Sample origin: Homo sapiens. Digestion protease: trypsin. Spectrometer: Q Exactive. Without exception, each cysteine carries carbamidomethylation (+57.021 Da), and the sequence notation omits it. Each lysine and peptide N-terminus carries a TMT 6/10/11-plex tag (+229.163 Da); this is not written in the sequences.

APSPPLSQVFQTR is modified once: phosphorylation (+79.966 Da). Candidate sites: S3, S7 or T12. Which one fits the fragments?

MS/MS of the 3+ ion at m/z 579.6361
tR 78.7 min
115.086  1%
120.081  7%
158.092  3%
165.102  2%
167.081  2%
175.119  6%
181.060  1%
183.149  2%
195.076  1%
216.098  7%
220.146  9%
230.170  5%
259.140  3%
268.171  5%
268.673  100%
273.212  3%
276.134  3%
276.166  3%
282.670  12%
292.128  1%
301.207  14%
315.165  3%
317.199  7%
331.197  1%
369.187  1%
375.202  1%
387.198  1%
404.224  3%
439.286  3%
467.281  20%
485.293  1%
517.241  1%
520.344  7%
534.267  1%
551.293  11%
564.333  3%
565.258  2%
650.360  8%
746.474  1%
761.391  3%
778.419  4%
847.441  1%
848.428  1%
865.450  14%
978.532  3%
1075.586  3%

Assigned site S3: APS[+79.9663]PPLSQVFQTR. The fragment evidence, y7 at 865.450, y8 at 978.532 and y9 at 1075.586, agrees with S3 but not with S7. The signal assigned to y4 at 551.293, y5 at 650.360 and y7 at 865.450 is compatible with S3 and not with T12.

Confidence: 0.99
Fragment matches: b3-98 (467.281), y7 (865.450), b1 (301.207), y4 (551.293), y5 (650.360), immonium F (120.081), y1 (175.119), cleaved tag (230.170), y6 (778.419), a1 (273.212), y3 (404.224), y1-17 (158.092), y2 (276.166), y8 (978.532), internal SQV (315.165), b4-98 (564.333), y2-17 (259.140), y6-17 (761.391), y9 (1075.586), b3 (565.258), y7-17 (848.428), y4-17 (534.267), y3-17 (387.198), y7-18 (847.441), internal QVF (375.202)